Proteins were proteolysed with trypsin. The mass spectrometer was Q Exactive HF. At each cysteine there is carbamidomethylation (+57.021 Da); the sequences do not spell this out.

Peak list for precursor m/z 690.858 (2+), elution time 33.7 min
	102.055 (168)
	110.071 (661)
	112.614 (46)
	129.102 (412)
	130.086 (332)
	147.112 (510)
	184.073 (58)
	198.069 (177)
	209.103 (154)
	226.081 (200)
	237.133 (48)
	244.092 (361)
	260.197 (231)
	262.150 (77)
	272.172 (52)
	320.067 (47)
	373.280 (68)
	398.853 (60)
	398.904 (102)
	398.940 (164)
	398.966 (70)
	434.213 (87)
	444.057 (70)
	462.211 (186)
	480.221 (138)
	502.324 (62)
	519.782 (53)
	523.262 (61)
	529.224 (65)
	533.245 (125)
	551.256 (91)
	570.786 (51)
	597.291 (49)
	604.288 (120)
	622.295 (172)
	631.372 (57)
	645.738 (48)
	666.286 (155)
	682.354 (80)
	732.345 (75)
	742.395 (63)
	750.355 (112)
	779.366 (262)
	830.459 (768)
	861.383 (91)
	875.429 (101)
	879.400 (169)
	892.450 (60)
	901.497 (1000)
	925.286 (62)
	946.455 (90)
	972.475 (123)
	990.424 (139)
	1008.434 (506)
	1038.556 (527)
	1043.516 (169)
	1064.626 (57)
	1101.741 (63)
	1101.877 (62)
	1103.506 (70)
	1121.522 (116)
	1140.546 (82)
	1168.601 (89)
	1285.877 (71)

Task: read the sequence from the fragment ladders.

Precursor: m/z 690.858; charge: 2+; neutral mass: 1379.701 Da.

y series read C-terminus first; origin at water plus a proton (19.018):
y1 147.112: +128.094 = K
y2 260.197: +113.085 = L/I
y3 373.280: +113.083 = L/I
y4 502.324: +129.044 = E
y5 631.372: +129.048 = E
y7 830.459: +199.087 = maybe A + Q; order not shown
y8 901.497: +71.038 = A
y9 1038.556: +137.059 = H
Gap from the last y ion to MH+: 342.15 = a stretch of undetermined residues

b fragments, read from the N-terminus, starting with one proton (1.007):
b2 244.092: +243.085 = maybe D + Q, or E + N, or G + W; order not shown
b4 480.221: +236.129 = maybe H + V; order not shown
b5 551.256: +71.035 = A
b6 622.295: +71.039 = A
b7 750.355: +128.060 = Q
b8 879.400: +129.045 = E
b9 1008.434: +129.034 = E
b10 1121.522: +113.088 = L/I
The last b ion falls 241.18 short of MH+ minus water, which corresponds to maybe K + L/I; order not shown

b 244.092 plus y 1038.556 differs from the neutral mass plus two protons by 99.07 = V

Combined: (243.085 Da)VHAAQEELLK. These steps give only the mass of each gap. I and L are not distinguished.

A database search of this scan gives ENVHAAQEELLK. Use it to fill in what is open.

- EN: calculated 243.086, observed 243.085
The peptide's calculated mass is 1379.704 Da.

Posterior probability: 99%
Fragment annotation:
147.112 → y1 +K
260.197 → y2 +L
373.280 → y3 +L
502.324 → y4 +E
631.372 → y5 +E
830.459 → y7 +AQ
901.497 → y8 +A
1038.556 → y9 +H
519.782 → y9++
244.092 → b2 +EN
480.221 → b4 +VH
551.256 → b5 +A
622.295 → b6 +A
750.355 → b7 +Q
879.400 → b8 +E
1008.434 → b9 +E
1121.522 → b10 +L
129.102 → y1-H2O
130.086 → y1-NH3
742.395 → y6-NH3
226.081 → b2-H2O
462.211 → b4-H2O
533.245 → b5-H2O
604.288 → b6-H2O
732.345 → b7-H2O
861.383 → b8-H2O
990.424 → b9-H2O
1103.506 → b10-H2O
102.055 → a1
523.262 → a5
682.354 → parent-NH3++
209.103 → internal-HA
237.133 → internal-VH
110.071 → Imm-H